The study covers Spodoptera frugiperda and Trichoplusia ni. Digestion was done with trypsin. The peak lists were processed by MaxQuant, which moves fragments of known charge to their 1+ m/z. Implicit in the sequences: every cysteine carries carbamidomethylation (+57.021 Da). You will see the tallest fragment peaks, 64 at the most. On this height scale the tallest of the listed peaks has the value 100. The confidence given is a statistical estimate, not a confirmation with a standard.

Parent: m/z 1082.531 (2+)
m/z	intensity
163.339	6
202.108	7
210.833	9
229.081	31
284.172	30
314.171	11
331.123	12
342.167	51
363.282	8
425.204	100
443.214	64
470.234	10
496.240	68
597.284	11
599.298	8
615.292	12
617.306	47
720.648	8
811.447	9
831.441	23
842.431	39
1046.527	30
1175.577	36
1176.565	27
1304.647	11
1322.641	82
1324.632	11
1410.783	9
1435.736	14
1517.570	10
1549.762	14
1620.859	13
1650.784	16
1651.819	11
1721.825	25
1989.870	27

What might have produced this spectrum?
* (ac)-GELTATNLFESQTIFADHK [0.99]

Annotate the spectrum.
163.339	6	unassigned
202.108	7	unassigned
210.833	9	unassigned
229.081	31	b2
284.172	30	y2
314.171	11	a3
331.123	12	unassigned
342.167	51	b3
363.282	8	unassigned
425.204	100	b4-H2O
443.214	64	b4
470.234	10	y4
496.240	68	b5-H2O
597.284	11	b6-H2O
599.298	8	y5-H2O
615.292	12	b6
617.306	47	y5
720.648	8	unassigned
811.447	9	unassigned
831.441	23	y7
842.431	39	b8
1046.527	30	y9
1175.577	36	y10
1176.565	27	unassigned
1304.647	11	y11-H2O
1322.641	82	y11
1324.632	11	unassigned
1410.783	9	unassigned
1435.736	14	y12
1517.570	10	unassigned
1549.762	14	y13
1620.859	13	unassigned
1650.784	16	y14
1651.819	11	unassigned
1721.825	25	y15
1989.870	27	unassigned

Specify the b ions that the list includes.
b2, b3, b4, b6 and b8.

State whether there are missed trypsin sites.
None.

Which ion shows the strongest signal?
m/z 425.204, ion b4-H2O, the first 4 residues (GELT), charge 1+ after loss of water.

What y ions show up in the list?
y2, y4, y5, y7, y9, y10, y11, y12, y13, y14 and y15.